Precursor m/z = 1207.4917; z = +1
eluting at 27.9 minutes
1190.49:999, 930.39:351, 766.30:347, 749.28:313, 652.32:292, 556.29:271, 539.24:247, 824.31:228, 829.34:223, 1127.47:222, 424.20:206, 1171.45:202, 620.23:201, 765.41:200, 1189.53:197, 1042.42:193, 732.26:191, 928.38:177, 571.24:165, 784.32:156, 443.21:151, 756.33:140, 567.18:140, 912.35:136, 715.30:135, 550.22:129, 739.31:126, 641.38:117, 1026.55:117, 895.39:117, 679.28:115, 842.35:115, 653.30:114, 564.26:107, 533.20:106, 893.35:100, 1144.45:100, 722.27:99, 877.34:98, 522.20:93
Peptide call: NYTNGSFGSNF
Probability correct: 0.99
Modifications: none | Precursor error: -8.1 ppm | Backbone bonds with an ion: 8 of 10 | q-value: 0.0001 | Species: Homo sapiens | Measured neutral mass: 1206.484 Da | Residues the ladder does not order: N1-Y2, G8-S9
Peak identities: 533.20 [b5-17] | 550.22 [b5] | 571.24 [y5] | 620.23 [b6-17] | 715.30 [y7] | 756.33 [a7] | 766.30 [b7-18] | 784.32 [b7] | 824.31 [b8-17] | 829.34 [y8] | 928.38 [b9] | 930.39 [y9] | 1042.42 [b10] | 1190.49 [precursor-17]
Another precursor seems to contribute: EEALILDNKY, 1+, precursor 1207.61. Ions: 443.21 [b4] | 539.24 [y4] | 556.29 [b5] | 652.32 [y5] | 765.41 [y6] | 1026.55 [b9]

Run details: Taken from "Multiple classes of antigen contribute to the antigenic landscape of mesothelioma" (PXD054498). Sample species: Homo sapiens. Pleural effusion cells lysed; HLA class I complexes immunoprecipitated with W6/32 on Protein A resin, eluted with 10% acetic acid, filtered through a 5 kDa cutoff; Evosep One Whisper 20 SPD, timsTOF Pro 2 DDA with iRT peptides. Sample conditions: material: pleural effusion cells; clinical group: epithelioid malignant pleural mesothelioma; extract: HLA class I peptides (W6/32 immunoprecipitation). A protease was not used on the sample before the peptides were measured. The mass spectrometer was Bruker Daltonics timsTOF series.